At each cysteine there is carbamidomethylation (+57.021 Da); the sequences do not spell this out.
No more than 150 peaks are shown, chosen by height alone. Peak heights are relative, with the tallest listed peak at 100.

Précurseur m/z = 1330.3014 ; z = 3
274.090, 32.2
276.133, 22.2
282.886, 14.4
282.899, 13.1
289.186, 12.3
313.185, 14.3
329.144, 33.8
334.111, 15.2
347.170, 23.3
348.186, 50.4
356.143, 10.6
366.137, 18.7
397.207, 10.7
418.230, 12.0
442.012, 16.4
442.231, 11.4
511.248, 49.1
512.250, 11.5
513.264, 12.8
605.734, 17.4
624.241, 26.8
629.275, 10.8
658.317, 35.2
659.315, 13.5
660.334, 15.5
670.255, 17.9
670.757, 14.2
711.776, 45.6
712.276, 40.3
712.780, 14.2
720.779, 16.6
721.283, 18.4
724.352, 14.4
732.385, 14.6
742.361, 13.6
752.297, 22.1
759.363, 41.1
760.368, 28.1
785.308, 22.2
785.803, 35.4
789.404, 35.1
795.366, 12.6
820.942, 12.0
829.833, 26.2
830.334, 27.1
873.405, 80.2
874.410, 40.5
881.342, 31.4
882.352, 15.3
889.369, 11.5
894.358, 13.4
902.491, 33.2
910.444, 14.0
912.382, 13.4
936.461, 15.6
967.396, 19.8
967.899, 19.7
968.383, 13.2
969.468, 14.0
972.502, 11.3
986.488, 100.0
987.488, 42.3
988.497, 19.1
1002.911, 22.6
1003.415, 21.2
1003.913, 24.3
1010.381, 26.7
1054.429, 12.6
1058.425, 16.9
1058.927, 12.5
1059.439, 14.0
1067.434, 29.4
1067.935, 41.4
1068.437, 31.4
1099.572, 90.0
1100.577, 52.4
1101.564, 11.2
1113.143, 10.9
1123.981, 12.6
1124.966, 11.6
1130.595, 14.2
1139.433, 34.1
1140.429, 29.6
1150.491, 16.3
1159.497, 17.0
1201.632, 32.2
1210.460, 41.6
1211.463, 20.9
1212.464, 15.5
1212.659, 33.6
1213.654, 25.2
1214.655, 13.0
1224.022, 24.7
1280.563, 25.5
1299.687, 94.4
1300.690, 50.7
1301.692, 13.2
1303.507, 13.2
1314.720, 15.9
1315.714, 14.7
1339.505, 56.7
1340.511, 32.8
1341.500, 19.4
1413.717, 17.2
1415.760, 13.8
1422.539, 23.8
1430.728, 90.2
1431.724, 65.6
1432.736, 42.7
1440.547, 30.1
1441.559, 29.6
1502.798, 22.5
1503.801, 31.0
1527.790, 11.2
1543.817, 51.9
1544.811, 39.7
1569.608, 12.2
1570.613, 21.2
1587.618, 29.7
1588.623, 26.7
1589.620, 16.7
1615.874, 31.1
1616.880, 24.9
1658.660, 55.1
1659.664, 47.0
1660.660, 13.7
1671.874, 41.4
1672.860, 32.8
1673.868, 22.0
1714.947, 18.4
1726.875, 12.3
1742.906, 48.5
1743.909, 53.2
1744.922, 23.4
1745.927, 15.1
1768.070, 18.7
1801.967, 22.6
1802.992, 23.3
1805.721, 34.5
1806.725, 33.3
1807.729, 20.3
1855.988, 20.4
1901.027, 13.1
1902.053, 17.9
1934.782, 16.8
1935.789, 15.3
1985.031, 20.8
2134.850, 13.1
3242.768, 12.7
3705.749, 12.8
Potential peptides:
* PEEMHQEEEAETFAFQAEIAQLMSLIINTFYSNK, probability 90%
Molecular formula: C177H266N42O59S2; Precursor error: +6.9 ppm; Intensity explained: 74%; Bonds covered: 28 of 33; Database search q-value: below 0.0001; Neutral mass: 3987.882 Da; Order not fixed by the main ion series: P1-E3, M4-H5, S32-K34
Peak identities:
986.488: y8
1299.687: y11
1430.728: y12
1099.572: y9
873.405: y7
1431.724: y12 iso1
1339.505: b11
1658.660: b14
1743.909: y15 iso1
1100.577: y9 iso1
1543.817: y13
1300.690: y11 iso1
348.186: y3
511.248: y4
1742.906: y15
1659.664: b14 iso1
711.776: b12-H2O++
1432.736: y12 iso2
987.488: y8 iso1
1210.460: b10
1067.935: b18++ iso1
1671.874: y14
759.363: y6
874.410: y7 iso1
712.276: b12-H2O++ iso1
1544.811: y13 iso1
785.803: b13-NH3++
658.317: y5
1805.721: b15
1139.433: b9
329.144: int. QAE
1212.659: y10
1806.725: b15 iso1
1340.511: b11 iso1
881.342: b7
1068.437: b18++ iso2
1440.547: b12
1587.618: b13
1140.429: b9 iso1
1441.559: b12 iso1
1067.434: b18++
760.368: y6 iso1
830.334: b14++ iso1
624.241: b5
1588.623: b13 iso1
1010.381: b8
829.833: b14++
1213.654: y10 iso1
1003.913: b17++ iso2
1422.539: b12-H2O
1744.922: y15 iso2
347.170: int. AFQ
1002.911: b17++
276.133: int. FQ
785.308: b13-H2O++
752.297: b6
1570.613: b13-H2O iso1
1003.415: b17++ iso1
1211.463: b10 iso1
1985.031: y17
1855.988: y16
1807.729: b15 iso2
967.396: b16++
967.899: b16++ iso1
988.497: y8 iso2
721.283: b12++ iso1
670.255: b11++
605.734: b10++
1159.497: b20++
1058.425: b18-H2O++
1589.620: b13 iso2
720.779: b12++
1150.491: b20-H2O++
1212.464: b10 iso2
882.352: b7 iso1
1745.927: y15 iso3
313.185: int. IAQ
712.780: b12-H2O++ iso2
670.757: b11++ iso1
969.468: y8-NH3
1660.660: b14 iso2
659.315: y5 iso1
894.358: b15-H2O++
1301.692: y11 iso2
1214.655: y10 iso2
1123.981: b19++
1058.927: b18-H2O++ iso1
1569.608: b13-H2O
512.250: y4 iso1
442.231: int. QAEI
356.143: b3

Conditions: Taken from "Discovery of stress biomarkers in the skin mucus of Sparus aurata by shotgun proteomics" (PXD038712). The sample was sourced from Sparus aurata. Experimental condition: material: skin mucus; treatment: repeated net-handling. For digestion, trypsin was used. Acquired on Q Exactive.